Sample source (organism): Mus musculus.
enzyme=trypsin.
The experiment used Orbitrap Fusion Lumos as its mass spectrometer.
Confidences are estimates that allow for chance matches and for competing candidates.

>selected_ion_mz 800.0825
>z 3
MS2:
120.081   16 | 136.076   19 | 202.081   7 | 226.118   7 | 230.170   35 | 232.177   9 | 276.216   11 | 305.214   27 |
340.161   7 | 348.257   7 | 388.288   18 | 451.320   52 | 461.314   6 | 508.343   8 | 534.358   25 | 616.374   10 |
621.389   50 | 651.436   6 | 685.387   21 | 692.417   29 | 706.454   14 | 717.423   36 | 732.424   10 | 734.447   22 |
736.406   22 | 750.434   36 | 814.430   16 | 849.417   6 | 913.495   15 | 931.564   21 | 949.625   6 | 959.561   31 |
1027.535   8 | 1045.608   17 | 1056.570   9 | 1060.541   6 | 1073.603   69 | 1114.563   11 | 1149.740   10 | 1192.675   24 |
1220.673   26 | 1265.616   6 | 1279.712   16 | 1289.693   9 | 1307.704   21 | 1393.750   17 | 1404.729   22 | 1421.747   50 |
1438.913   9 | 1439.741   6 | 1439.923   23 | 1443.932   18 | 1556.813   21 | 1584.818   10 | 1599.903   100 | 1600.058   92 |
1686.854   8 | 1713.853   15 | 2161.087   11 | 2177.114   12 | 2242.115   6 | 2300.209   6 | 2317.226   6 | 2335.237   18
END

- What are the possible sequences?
  [TMTpro]-RTATPQNFSNYESM[Oxidation]K[TMTpro] (0.99)

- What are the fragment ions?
  m/z 1073.603: b7
m/z 451.320: y1
m/z 621.389: y3-CH4SO
m/z 1421.747: b10
m/z 717.423: b4-NH3
m/z 750.434: y4-CH4SO
m/z 959.561: b6
m/z 305.214: whole tag
m/z 1220.673: b8
m/z 534.358: y2-CH4SO
m/z 1192.675: a8
m/z 1404.729: b10-NH3
m/z 734.447: b4
m/z 931.564: a6
m/z 1307.704: b9
m/z 685.387: y3
m/z 1556.813: a11
m/z 136.076: immonium Y
m/z 1393.750: a10
m/z 1045.608: a7
m/z 1279.712: a9
m/z 120.081: immonium F
m/z 814.430: y4
m/z 1713.853: b12
m/z 913.495: y5-CH4SO
m/z 706.454: a4
m/z 1584.818: b11
m/z 616.374: b3-NH3
m/z 1289.693: b9-H2O
m/z 1056.570: b7-NH3
m/z 1027.535: y6-CH4SO
m/z 340.161: int(PQN)
m/z 461.314: b1

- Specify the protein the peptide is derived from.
  Acyl-coenzyme A synthetase ACSM3, mitochondrial (Acsm3, Q3UNX5), residues 27 to 41.

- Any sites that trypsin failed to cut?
  1 in total, after R1.

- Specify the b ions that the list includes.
  b1, b4, b6, b7, b8, b9, b10, b11 and b12.